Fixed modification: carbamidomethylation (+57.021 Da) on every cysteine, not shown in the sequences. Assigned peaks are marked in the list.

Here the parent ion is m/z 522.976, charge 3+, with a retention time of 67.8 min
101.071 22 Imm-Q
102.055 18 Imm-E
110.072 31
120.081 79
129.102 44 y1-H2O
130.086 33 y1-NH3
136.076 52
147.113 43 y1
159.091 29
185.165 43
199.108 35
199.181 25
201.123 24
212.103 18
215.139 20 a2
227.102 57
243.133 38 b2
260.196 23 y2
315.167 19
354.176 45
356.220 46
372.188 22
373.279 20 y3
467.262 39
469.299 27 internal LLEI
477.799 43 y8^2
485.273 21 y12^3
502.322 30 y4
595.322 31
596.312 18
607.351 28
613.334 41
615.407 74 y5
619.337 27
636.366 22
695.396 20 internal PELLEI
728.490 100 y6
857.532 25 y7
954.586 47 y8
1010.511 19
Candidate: LQ(+0.98)EQLPELLEIIK
ID confidence: medium, 80%
Other contenders: LQEQLPELLEIIK selected as M+1 [very low, 5%]
A deamidated peptide is hard to tell from a heavier isotope of the unmodified one.
Protein: Conserved oligomeric Golgi complex subunit 2 (COG2, Q14746)
Residues: 523-535
Organism: Homo sapiens
Measured neutral mass: 1565.906 Da

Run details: The sample is from Homo sapiens. Recorded for this sample: extract: diGly (K-epsilon-GG) ubiquitin remnant enrichment; method: triplex SILAC (light/medium/heavy), basic reversed-phase fractionation, Q Exactive; silac mix: light DMSO, medium lenalidomide 1 uM, heavy lenalidomide 10 uM; fraction: 6. Protein digestion was performed with trypsin. Frag. method: HCD.